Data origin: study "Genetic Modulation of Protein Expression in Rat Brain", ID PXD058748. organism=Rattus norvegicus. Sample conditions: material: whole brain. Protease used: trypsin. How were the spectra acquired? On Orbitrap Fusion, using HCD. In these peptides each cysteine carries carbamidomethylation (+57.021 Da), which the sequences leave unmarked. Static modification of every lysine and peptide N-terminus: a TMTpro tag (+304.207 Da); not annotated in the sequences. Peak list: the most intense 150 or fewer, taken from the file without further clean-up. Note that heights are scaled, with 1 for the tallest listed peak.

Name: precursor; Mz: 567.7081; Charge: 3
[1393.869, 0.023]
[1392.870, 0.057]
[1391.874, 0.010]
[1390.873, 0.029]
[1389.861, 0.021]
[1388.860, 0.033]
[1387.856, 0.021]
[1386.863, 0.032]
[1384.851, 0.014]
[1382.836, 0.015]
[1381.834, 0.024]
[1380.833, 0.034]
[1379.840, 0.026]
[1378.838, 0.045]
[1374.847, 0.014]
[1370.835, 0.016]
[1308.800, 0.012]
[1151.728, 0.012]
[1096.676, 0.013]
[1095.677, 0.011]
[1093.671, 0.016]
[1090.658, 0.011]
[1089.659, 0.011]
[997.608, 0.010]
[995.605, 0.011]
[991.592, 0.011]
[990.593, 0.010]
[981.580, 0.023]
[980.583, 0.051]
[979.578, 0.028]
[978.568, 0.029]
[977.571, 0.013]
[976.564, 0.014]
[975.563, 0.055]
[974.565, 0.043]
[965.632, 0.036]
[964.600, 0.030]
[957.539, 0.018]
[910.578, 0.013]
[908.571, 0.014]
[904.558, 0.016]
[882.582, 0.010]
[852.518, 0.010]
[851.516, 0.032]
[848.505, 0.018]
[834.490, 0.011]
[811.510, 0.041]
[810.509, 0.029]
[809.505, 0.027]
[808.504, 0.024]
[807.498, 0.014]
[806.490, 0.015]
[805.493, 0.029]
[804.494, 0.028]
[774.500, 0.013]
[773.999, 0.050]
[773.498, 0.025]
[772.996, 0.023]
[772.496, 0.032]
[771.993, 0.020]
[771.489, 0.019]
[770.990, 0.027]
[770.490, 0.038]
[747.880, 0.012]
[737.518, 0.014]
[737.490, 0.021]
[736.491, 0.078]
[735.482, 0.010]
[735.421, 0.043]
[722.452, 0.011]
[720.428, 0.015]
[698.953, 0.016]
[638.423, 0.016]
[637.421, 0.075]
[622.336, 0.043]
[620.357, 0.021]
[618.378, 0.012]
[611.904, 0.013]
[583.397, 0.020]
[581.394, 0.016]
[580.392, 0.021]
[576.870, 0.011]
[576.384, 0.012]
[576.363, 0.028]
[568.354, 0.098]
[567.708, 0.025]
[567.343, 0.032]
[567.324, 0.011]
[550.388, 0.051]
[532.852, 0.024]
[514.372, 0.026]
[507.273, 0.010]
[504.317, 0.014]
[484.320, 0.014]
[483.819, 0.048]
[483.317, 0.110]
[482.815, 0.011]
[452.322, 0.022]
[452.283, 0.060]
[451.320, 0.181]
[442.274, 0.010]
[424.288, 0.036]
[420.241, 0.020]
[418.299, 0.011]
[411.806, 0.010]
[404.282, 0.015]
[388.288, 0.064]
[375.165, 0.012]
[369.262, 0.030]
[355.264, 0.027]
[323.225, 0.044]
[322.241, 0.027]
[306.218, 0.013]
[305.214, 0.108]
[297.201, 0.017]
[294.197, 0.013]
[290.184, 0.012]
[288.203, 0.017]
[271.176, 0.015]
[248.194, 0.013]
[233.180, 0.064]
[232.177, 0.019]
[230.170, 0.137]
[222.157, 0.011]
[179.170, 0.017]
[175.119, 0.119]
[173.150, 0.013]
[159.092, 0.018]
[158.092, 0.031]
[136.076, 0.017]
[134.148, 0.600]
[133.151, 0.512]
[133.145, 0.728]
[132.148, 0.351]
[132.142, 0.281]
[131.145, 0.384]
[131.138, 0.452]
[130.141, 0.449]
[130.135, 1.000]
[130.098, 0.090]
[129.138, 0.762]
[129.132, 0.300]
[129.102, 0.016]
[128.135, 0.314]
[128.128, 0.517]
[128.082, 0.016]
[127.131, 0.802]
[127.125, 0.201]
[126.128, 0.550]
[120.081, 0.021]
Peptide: KLDVSVK - 0.99
Modified residues: only the fixed ones
Share of listed intensity explained: 77%
Backbone bonds with an ion: 6 of 6
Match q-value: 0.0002
Precursor neutral mass: 1700.102 Da
Order not shown by the fragments: none
Ions assigned: y1+ +K (451.320) | y2+ +V (550.388) | y3+ +S (637.421) | y4+ +V (736.491) | y5+ +D (851.516) | y6+ +L (964.600) | b1+ +K (737.518) | b1++ (369.262) | b3+ +LD (965.632) | b3++ (483.317) | b4++ +V (532.852) | b5+ +S (1151.728) | b5++ (576.363) | y5-NH3+ (834.490) | precursor+++ (567.708) | cleaved tag (305.214) | tag reporter (126.128) | tag reporter (127.125) | tag reporter (127.131) | tag reporter (128.128) | tag reporter (128.135) | tag reporter (129.132) | tag reporter (129.138) | tag reporter (130.135) | tag reporter (130.141) | tag reporter (131.138) | tag reporter (131.145) | tag reporter (132.142) | tag reporter (132.148) | tag reporter (133.145) | tag reporter (133.151) | tag reporter (134.148) | cleaved tag isotope (306.218) | y1+ isotope (452.322) | b3++ isotope (483.819) | b3++ 2nd isotope (484.320) | b5++ isotope (576.870) | y3+ isotope (638.423) | y4+ isotope (737.490) | y5+ isotope (852.518)